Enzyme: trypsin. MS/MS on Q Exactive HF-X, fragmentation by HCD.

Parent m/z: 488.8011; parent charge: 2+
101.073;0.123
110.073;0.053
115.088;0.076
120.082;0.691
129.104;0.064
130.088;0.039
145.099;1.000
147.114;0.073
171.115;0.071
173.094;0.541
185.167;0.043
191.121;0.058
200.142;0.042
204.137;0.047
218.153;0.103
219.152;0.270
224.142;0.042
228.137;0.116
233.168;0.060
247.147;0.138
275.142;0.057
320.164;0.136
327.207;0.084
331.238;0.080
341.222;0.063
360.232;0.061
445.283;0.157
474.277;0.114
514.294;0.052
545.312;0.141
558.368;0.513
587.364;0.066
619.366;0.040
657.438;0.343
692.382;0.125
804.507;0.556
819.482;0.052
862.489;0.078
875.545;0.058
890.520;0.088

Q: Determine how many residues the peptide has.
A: The peptide is 9 residues long.

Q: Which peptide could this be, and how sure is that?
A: TAFVLNIAK - high

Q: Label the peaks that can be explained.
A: 120.082 (Imm-F), 129.104 (y(1)-H2O), 130.088 (y(1)-NH3), 145.099 (a(2)), 147.114 (y(1)), 173.094 (b(2)), 200.142 (y(2)-H2O), 218.153 (y(2)), 219.152 (internal-FV-CO), 228.137 (internal-LN), 247.147 (internal-FV), 320.164 (b(3)), 327.207 (internal-VLN), 331.238 (y(3)), 341.222 (internal-LNI), 360.232 (internal-FVL), 445.283 (y(4)), 474.277 (internal-FVLN), 558.368 (y(5)), 657.438 (y(6)), 804.507 (y(7)), 875.545 (y(8))

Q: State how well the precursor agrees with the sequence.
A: Compared with the calculated m/z (488.7949), the error amounts to +12.6 ppm.

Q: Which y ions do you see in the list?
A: y1, y2, y3, y4, y5, y6, y7 and y8.

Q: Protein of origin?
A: Replicative DNA helicase (dnaB, A0AB35G0Z3, Leuconostoc gelidum), residues 222 to 230 (not unique: other genes encoding it, 1).

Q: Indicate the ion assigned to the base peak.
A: What appears at m/z 145.099 is a(2), namely the first 2 residues (TA), charge 1+, minus CO.